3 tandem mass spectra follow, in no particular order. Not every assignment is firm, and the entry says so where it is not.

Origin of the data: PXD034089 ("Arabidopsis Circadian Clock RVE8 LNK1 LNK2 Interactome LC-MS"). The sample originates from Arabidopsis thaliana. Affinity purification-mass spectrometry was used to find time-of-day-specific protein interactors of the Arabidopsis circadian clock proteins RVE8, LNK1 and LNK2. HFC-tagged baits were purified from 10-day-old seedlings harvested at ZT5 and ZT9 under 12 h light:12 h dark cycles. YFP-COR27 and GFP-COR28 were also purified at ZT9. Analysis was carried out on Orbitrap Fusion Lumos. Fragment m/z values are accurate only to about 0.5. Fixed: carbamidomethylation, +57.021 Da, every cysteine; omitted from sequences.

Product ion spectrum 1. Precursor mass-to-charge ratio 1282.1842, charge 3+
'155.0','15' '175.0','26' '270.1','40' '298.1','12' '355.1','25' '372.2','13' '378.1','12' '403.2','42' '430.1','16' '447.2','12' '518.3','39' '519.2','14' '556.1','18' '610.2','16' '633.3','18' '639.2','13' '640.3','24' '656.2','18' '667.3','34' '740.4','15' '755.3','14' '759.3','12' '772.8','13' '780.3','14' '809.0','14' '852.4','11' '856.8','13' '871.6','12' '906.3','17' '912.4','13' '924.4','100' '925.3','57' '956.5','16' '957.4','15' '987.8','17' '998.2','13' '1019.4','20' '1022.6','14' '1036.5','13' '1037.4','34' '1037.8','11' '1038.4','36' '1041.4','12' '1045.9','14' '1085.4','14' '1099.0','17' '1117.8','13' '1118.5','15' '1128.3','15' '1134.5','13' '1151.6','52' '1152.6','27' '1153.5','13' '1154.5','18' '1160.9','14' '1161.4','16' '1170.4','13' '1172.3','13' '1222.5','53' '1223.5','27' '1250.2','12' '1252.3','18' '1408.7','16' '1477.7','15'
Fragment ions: 175.0 is y1+; 403.2 is y3+; 518.3 is y4+; 633.3 is y5+; 780.3 is y6+; 924.4 is y8+; 1037.4 is y9+; 1151.6 is y10+; 1222.5 is y11+; 1408.7 is y12+; 155.0 is b2+; 270.1 is b3+; 667.3 is b6+; 378.1 is b7++; 956.5 is b9+; 1085.4 is b10+; 1252.3 is b11+; 755.3 is b13++; 1036.5 is b18++; 1022.6 is b27+++; 1019.4 is y9-H2O+; 1477.7 is y13-H2O+; 1154.5 is b11-H3PO4+; 1170.4 is b21-H3PO4++; 355.1 is a4+; 639.2 is a6+; 519.2 is y4+ 13C; 925.3 is y8+ 13C; 1152.6 is y10+ 13C; 1223.5 is y11+ 13C
Matches: {"GPDIFHSSDES(ph)KEQGDFDDYSWANIGSFDDLDR": 0.75, "GPDIFHSSDESKEQGDFDDYS(ph)WANIGSFDDLDR": 0.15, "GPDIFHS(ph)SDESKEQGDFDDYSWANIGSFDDLDR": 0.05}
These differ only in where the modification sits.

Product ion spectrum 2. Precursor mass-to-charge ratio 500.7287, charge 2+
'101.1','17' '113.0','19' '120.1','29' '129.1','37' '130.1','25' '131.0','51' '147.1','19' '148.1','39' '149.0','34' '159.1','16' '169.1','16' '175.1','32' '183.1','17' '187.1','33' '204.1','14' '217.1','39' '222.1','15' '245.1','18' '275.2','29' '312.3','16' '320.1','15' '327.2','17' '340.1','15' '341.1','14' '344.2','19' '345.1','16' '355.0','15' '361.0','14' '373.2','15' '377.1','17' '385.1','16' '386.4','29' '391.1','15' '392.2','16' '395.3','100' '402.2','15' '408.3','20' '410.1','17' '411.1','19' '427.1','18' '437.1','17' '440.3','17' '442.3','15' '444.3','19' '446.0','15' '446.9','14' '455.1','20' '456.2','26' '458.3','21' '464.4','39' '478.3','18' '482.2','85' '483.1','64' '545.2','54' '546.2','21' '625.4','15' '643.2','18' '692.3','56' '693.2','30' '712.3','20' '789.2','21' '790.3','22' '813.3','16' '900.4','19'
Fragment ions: 147.1 is y1+; 204.1 is y2+; 275.2 is y3+; 442.3 is y4+; 643.2 is y6+; 790.3 is y7+; 444.3 is y8++; 129.1 is y1-H2O+; 344.2 is y4-H3PO4+; 458.3 is y5-H3PO4+; 545.2 is y6-H3PO4+; 692.3 is y7-H3PO4+; 395.3 is y8-H3PO4++; 340.1 is b3-H2O+; 183.1 is a2+; 120.1 is imm(F); 546.2 is y6-H3PO4+ 13C; 693.2 is y7-H3PO4+ 13C
Matches: {"IPFSNS(ph)AGK": 0.90, "IPFS(ph)NSAGK": 0.05}
These differ only in where the modification sits.

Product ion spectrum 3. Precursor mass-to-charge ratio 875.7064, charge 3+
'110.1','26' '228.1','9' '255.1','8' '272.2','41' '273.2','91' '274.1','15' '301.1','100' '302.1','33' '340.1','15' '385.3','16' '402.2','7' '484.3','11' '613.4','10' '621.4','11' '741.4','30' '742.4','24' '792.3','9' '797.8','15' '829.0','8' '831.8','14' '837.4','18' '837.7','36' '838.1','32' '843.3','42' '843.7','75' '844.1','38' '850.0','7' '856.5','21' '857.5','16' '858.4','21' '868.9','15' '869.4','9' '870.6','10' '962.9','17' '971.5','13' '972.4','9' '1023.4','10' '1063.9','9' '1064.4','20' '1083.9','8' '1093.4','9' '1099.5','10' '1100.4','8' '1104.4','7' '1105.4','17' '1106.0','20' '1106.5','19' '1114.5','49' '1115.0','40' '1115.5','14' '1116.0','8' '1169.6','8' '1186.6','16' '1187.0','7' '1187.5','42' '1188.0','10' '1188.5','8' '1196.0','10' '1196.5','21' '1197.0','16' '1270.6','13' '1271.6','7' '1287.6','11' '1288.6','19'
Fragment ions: 272.2 is y2+; 385.3 is y3+; 484.3 is y4+; 613.4 is y5+; 741.4 is y6+; 856.5 is y7+; 971.5 is y8+; 1099.5 is y9+; 1186.6 is y10+; 1287.6 is y11+; 301.1 is b2+; 402.2 is b3+; 792.3 is b7+; 255.1 is y2-NH3+; 1169.6 is y10-NH3+; 1270.6 is y11-NH3+; 1114.5 is y20-H3PO4++; 273.2 is a2+; 843.3 is prec-H3PO4+++; 110.1 is imm(H); 972.4 is y8+ 13C; 1100.4 is y9+ 13C; 1271.6 is y11-NH3+ 13C
Matches: {"HYTSDTSHS(ph)NKTSQDDQEVIPR": 0.70, "HYTSDTS(ph)HSNKTSQDDQEVIPR": 0.10, "HYTS(ph)DTSHSNKTSQDDQEVIPR": 0.10, "HYTSDT(ph)SHSNKTSQDDQEVIPR": 0.05}
These differ only in where the modification sits.